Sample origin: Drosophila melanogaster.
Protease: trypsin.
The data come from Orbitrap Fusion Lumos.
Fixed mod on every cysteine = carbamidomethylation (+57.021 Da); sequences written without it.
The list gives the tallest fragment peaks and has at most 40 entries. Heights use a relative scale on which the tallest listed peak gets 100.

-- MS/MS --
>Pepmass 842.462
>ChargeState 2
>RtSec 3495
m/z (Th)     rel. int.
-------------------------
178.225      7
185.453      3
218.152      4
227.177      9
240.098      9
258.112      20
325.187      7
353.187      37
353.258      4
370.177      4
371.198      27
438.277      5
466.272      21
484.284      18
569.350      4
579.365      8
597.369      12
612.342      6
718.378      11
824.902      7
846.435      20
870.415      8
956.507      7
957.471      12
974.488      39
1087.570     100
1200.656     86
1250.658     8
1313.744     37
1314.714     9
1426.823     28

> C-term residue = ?
Lysine, i.e. K.

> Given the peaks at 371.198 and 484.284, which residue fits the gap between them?
The peaks are 113.086 apart, matching leucine or isoleucine (L/I) with residue mass 113.084.

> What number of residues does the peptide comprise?
The peptide has 14 residues.

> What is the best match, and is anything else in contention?
* EQLLLLQQEEELAK (very strong)

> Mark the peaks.
218.152 y2, 227.177 LL internal, 240.098 b2-H2O, 258.112 b2, 353.187 b3-H2O, 371.198 b3, 466.272 b4-H2O, 484.284 b4, 579.365 b5-H2O, 597.369 b5, 718.378 y6, 846.435 y7, 957.471 y8-NH3, 974.488 y8, 1087.570 y9, 1200.656 y10, 1313.744 y11, 1426.823 y12

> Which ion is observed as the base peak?
m/z 1087.570, ion y9, the last 9 residues (LQQEEELAK), charge 1+.

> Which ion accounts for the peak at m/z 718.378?
mz=718.378; ion=y6; description=the last 6 residues (EEELAK), charge 1+

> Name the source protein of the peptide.
histone deacetylase (HDAC4, M9PHQ2), residues 741 to 754; number of other genes with the same peptide: 2.